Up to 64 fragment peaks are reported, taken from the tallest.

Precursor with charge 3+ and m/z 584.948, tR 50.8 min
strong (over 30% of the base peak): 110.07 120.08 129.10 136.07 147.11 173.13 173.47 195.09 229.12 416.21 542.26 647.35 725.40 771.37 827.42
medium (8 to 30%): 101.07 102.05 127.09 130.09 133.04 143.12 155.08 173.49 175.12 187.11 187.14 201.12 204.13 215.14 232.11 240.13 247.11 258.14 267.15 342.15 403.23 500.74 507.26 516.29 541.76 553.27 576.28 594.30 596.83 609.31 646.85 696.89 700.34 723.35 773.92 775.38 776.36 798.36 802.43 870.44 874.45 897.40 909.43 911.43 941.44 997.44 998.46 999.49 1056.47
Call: GHFGPINC(cam)VAFHPDGK
Confidence in the match: confident
Monoisotopic mass: 1751.8202 Da
Intensity explained: 32%
Neutral mass: 1751.822 Da
Annotated peaks: F immonium 120.08; y1-H2O 129.10; b2 195.09; y7 771.37; H immonium 110.07; y4 416.21; y1 147.11; y2 204.13; y2-NH3 187.11; b3 342.15; y8 870.44; y6 700.34; b6 609.31; C(cam) immonium 133.04; b7 723.35; y5 553.27; y1-NH3 130.09

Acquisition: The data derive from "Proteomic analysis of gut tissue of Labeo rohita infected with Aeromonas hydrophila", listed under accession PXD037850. The sample was prepared from Labeo rohita. Sample conditions: material: intestine tissue; treatment: vehicle (PBS injection); time: 48 hours post infection. The digest was prepared with trypsin. The instrument was Orbitrap Fusion, and the fragmentation method was HCD.